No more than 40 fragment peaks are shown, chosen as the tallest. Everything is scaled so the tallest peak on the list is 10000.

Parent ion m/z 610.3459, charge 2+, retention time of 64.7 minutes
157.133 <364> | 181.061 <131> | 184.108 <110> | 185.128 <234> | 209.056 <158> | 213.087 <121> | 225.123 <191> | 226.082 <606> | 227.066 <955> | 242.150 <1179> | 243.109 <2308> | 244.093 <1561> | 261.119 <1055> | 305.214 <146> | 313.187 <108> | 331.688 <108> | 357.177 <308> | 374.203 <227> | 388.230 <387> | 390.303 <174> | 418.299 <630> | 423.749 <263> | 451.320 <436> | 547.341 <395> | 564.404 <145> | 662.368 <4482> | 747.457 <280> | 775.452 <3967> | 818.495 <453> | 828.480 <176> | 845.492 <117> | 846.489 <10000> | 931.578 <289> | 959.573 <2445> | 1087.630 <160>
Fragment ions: 157.13 int LA-CO | 185.13 int LA | 242.15 int LQ | 243.11 y2-H2O | 244.09 y2-NH3 | 261.12 y2 | 305.21 intact tag | 313.19 int ALQ | 357.18 y3-NH3 | 374.20 y3 | 390.30 a1 | 418.30 b1 | 547.34 b2 | 662.37 b3 | 747.46 a4 | 775.45 b4 | 818.50 a5 | 828.48 b5-H2O | 846.49 b5 | 931.58 a6 | 959.57 b6 | 1087.63 b7
Call: [+304.2071]-IEDLALQN
ID confidence: almost certain, 99%
Chemical formula: C47[13C]7H91N11[15N]2O18
Calculated monoisotopic mass: 1218.6781 Da
Mass error: -0.7 ppm
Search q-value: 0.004
Protein: Arf-GAP with GTPase, ANK repeat and PH domain-containing protein 3 (Agap3, Q8VHH5)
Residues: 92-99
Neutral mass: 1218.677 Da
Order not fixed by the main ion series: none

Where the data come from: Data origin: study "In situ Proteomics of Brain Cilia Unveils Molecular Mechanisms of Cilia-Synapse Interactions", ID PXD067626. The sample was sourced from Mus musculus. Experimental condition: extract: streptavidin-enriched biotinylated proteins; fraction: fraction 3. The protein sample was treated with trypsin for digestion. Method used for fragmentation: HCD.